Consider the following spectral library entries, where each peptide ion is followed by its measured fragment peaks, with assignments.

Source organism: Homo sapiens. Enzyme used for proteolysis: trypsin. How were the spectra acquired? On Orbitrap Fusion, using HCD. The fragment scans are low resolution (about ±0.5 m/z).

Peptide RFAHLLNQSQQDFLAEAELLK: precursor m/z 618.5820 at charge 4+
120.2 39 Imm-F
129.1 21 a1 or y1-H2O
136.1 18
173.2 19
175.2 27
185.1 52
201.1 27
213.2 19
216.1 20
244.1 30
249.2 43
277.2 49
326.3 21
348.5 16
355.1 20 y3-H2O
356.2 37
357.3 32
373.3 20 y3
425.3 23
427.0 22 b7++
430.9 27
447.4 23
469.3 26
491.0 28 b8++
525.5 27
534.5 30 b9++
573.4 23 y5
582.4 31
589.5 29 b10-H2O++
598.5 35 b10++
603.6 16
625.4 16 b5
653.2 32
658.5 24
696.5 39
697.4 22
702.5 56 y6
720.1 100 b12++
729.5 38
772.6 41 y20+++
773.4 76 y7
774.4 36 y7 iso1
820.7 85
824.6 32
858.5 39
859.5 24
860.5 57
886.5 32 y8
911.5 14
929.5 66
930.5 34
931.5 11
959.5 17
960.5 10
1033.6 7 y9
1039.7 8 a9
1042.6 19
1043.6 15
1070.6 8
1071.5 13
1148.6 7 y10
1189.6 8
1304.7 7
1305.8 6
Confidence: almost certain, 99%

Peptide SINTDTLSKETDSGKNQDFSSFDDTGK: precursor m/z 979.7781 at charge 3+
129.1 32 y1-H2O
147.2 10 y1
173.1 92 a2
174.2 10
183.2 9
201.1 39 b2
202.2 8
204.1 15 y2
216.0 14
242.2 14
305.2 37 y3
315.1 15 b3
331.3 13
355.2 8
387.3 8
420.3 20 y4
485.4 8
531.2 12 b5
535.2 10 y5
536.2 9
541.2 8
596.3 8
614.3 10 b6-H2O
615.3 8
632.3 10 b6
653.4 8 b12++
676.7 11
682.3 10 y6
748.5 12
769.4 14 y7
808.7 12
817.0 34 y15++
838.3 14 y8-H2O
846.6 12 b16++
856.3 16 y8
875.1 23
913.1 30 y25+++
913.7 29
968.6 25
974.2 100
1003.4 28 y9
1041.6 12 b19++
1043.6 13
1054.5 13
1089.4 14
1097.3 20 y20++
1118.4 29 y10
1119.5 17 y10 iso1
1121.8 11
1142.6 11
1153.6 19 y21++
1154.5 10
1204.3 32 y22++
1205.0 18
1246.6 14 y11
1260.4 11
1261.8 20 y23++
1262.4 11
1305.7 24 b12
1312.3 23 y24++
1360.4 31 y12
1361.3 25 y12 iso1
1369.4 62 y25++
1370.2 33
Confidence: almost certain, 99%

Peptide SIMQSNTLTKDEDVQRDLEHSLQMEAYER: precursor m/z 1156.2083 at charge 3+
173.1 40 a2
175.1 32 y1
183.1 9 b2-H2O
201.1 42 b2
242.2 12
260.1 21
304.3 13 y2
332.1 9 b3
347.1 42
418.3 10
446.3 18
447.2 9
538.2 11 y4
574.3 14
586.3 89
587.3 42
588.3 10
687.3 22
688.3 12
714.4 48
715.4 25
744.4 9
776.0 9
786.4 15
787.4 10
813.5 13
814.5 10
926.4 22 y7
927.6 10 y7 iso1
997.5 9
1002.6 46 y16++
1003.5 35
1040.5 32
1057.2 54
1084.1 28
1089.9 95 y27+++
1124.8 36 y18++
1150.7 82
1151.3 53
1182.7 27
1200.7 15
1221.6 18
1246.4 25 y20++ or y10-NH3
1263.7 11 y10
1296.9 30 y21++
1297.7 29
1327.7 31
1328.7 32
1351.7 26
1352.8 60
1353.8 100
1354.8 49
1403.9 21 y23++
1404.7 19
1426.8 28
1427.8 20
1461.4 26
1496.5 18
1504.5 44 y25++
1505.4 24
1539.9 13
1550.8 18
1551.8 20
1568.7 26 y26++
Confidence: almost certain, 99%

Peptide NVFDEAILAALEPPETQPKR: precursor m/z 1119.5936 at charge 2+
175.7 4
186.7 7
214.7 8
316.8 3
361.8 5
392.8 4
400.9 9
429.8 3
463.8 7
476.8 5
528.9 3
529.8 3
576.7 3
577.8 3
586.9 2
587.8 2
605.8 6
629.8 5
648.8 4
659.7 8
676.7 26 b6
677.8 8 b6 iso1
744.8 4
761.8 4
772.8 8 b7-NH3
773.8 3 b7-NH3 iso1
789.8 21 b7
790.8 7 b7 iso1
843.7 2
855.8 4 y7
860.7 5
885.7 5 b8-NH3
886.7 3 b8-NH3 iso1
902.7 10 b8
952.8 100 y8
953.7 47 y8 iso1
954.7 10
973.7 12 b9
974.7 6 b9 iso1
1027.7 3 b10-NH3
1044.7 12 b10
1045.7 7 b10 iso1
1081.7 26 y9
1082.7 15 y9 iso1
1083.7 4
1157.7 4 b11
1194.8 24 y10
1195.7 15 y10 iso1
1196.7 4
1265.8 32 y11
1266.7 21 y11 iso1
1267.7 6
1286.7 2 b12
1336.8 32 y12
1337.7 22 y12 iso1
1338.7 7
1449.9 26 y13
1450.8 19 y13 iso1
1451.8 7
1562.9 7 y14
1563.9 5 y14 iso1
1564.9 2
1633.9 3 y15
1634.9 2 y15 iso1
Confidence: almost certain, 99%